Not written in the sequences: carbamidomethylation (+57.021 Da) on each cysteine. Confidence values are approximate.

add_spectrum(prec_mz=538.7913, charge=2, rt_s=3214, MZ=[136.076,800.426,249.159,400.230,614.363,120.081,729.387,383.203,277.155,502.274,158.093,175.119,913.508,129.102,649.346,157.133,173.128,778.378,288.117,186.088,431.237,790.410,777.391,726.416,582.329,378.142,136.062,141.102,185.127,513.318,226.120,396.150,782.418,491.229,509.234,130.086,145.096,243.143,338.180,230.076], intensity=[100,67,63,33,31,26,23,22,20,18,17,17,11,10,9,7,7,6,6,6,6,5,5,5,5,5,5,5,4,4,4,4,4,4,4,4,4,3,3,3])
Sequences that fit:
1. YLADTIPGAR, firm
Mods: none | Theoretical neutral mass: 1075.5662 Da | Precursor mass error: +1.7 ppm | Matched intensity: 74% | Bond coverage: 7 of 9 | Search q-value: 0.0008 | From protein: 3-oxoadipate enol-lactonase (catD2, Q1LE88) | Taxon: Cupriavidus metallidurans | Precursor neutral mass: 1075.568 Da | Order not fixed by the main ion series: P7-A9
Fragment ions: 136.076 [imm(Y)] | 157.133 [internal-LA-CO] | 158.093 [y1-NH3] | 175.119 [y1] | 185.127 [internal-LA] | 226.120 [internal-PGA] | 249.159 [a2] | 277.155 [b2] | 288.117 [internal-ADT] | 383.203 [y4-NH3] | 400.230 [y4] | 513.318 [y5] | 614.363 [y6] | 729.387 [y7] | 782.418 [y8-H2O] | 800.426 [y8] | 913.508 [y9]

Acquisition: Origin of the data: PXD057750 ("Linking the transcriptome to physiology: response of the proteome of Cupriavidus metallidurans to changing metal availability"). The origin of the sample is Cupriavidus metallidurans CH34. Recorded for this sample: medium: Tris-buffered mineral salt medium with sodium gluconate. Peptides were generated by digestion with trypsin. Setup: Orbitrap Exploris 480, HCD.